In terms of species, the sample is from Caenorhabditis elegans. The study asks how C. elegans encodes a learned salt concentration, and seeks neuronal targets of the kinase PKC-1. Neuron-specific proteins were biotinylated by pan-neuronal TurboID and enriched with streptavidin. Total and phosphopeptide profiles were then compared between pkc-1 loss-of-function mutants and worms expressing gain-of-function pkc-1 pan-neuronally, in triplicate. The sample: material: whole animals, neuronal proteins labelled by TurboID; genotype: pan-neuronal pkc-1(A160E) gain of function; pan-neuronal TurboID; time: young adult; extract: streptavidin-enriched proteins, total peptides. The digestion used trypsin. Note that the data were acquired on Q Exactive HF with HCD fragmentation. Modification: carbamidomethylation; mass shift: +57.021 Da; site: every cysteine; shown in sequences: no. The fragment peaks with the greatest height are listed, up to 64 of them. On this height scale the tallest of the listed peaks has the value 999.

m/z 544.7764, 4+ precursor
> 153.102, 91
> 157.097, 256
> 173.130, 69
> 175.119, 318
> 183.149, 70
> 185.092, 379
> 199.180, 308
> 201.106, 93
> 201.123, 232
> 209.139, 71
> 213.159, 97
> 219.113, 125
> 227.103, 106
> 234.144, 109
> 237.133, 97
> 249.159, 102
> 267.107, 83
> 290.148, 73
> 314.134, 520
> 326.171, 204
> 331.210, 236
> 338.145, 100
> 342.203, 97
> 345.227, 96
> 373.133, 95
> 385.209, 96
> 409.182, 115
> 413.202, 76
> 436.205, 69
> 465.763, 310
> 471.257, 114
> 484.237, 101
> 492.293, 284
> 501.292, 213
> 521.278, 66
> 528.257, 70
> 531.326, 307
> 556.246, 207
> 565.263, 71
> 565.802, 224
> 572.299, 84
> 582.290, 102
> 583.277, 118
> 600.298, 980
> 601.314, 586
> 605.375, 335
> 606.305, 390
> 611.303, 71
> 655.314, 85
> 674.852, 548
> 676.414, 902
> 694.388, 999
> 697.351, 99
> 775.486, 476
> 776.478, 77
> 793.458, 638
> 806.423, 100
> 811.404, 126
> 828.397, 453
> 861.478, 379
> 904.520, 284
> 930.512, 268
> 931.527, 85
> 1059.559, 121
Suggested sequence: KVNEEPMFAAEHVYSIVGR
ID confidence: 99%
Other contenders: nothing close
Chemical formula: C97H150N26O29S | Calculated mass: 2175.0783 Da | Matched intensity: 55% | Bonds covered: 13 of 18 | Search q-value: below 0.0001
Matched peaks: y6 = 694.388 | b5 = 600.298 | y7 = 793.458 | y11++ = 601.314 | y12++ = 674.852 | b7 = 828.397 | y1 = 175.119 | y8++ = 465.763 | y5 = 531.326 | y8 = 930.512 | VG internal = 157.097 | y3 = 331.210 | SI internal = 201.123 | y10++ = 565.802 | FA internal = 219.113 | y9 = 1059.559 | b5-NH3 = 583.277 | AAEH internal = 409.182 | b4 = 471.257 | EP internal = 227.103 | b5-H2O = 582.290 | AEH internal = 338.145 | b6 = 697.351 | IV internal = 213.159 | HV internal = 237.133 | NEE internal = 373.133 | EH internal = 267.107 | FAA internal = 290.148 | HV-CO internal = 209.139 | SI-CO internal = 173.130 | y9-H2O++ = 521.278
Apparently also in the isolation window: SPEVAIFGIR, 2+, precursor 544.81. Ions: b2 = 185.092 | b3 = 314.134 | y3 = 345.227 | b4 = 413.202 | b5 = 484.237 | y4 = 492.293 | y5 = 605.375 | y6 = 676.414 | y7 = 775.486 | y8 = 904.520